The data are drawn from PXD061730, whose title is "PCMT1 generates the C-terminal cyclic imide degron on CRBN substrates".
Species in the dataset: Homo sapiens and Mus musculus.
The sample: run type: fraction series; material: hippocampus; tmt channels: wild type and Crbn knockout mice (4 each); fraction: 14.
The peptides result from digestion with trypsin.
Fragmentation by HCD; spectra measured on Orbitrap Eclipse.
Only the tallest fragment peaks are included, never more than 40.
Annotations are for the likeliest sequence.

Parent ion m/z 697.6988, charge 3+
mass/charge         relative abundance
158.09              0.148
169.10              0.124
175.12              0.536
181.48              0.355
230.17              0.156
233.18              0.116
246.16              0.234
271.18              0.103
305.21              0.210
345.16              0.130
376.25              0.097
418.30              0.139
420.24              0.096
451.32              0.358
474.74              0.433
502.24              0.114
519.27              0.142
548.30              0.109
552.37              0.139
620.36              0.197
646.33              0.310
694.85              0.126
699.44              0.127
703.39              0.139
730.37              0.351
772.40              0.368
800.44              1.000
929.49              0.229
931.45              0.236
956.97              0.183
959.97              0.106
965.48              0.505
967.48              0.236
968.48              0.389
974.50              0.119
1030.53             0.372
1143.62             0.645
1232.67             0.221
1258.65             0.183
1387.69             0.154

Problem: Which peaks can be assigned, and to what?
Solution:
| m/z | ion |
|---|---|
| 175.12 | y1 +R |
| 519.27 | y4 +C[Carbamidomethyl]AL |
| 703.39 | y6 +AI |
| 800.44 | y7 +P |
| 929.49 | y8 +E |
| 1030.53 | y9 +T |
| 1143.62 | y10 +I |
| 1258.65 | y11 +D |
| 1387.69 | y12 +E |
| 772.40 | y13(2+) +R |
| 376.25 | b1 +[TMTpro]-A |
| 548.30 | b3 +GD |
| 474.74 | b6(2+) +RED |
| 646.33 | b9(2+) +ITE |
| 694.85 | b10(2+) +P |
| 730.37 | b11(2+) +A |
| 158.09 | y1-17 |
| 271.18 | y2-17 |
| 502.24 | y4-17 |
| 931.45 | b6-17 |
| 169.10 | internal-PA |
| 345.16 | internal-AIC[Carbamidomethyl] |
| 305.21 | tag ion |

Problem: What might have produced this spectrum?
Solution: [TMTpro]-AGDREDITEPAIC[Carbamidomethyl]ALR
Assignment confidence: confident, 99%
Competing matches: none

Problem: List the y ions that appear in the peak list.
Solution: y1, y4, y6, y7, y8, y9, y10, y11, y12 and y13.

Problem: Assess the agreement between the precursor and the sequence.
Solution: The theoretical m/z is 697.6990, which gives an error of -0.2 ppm.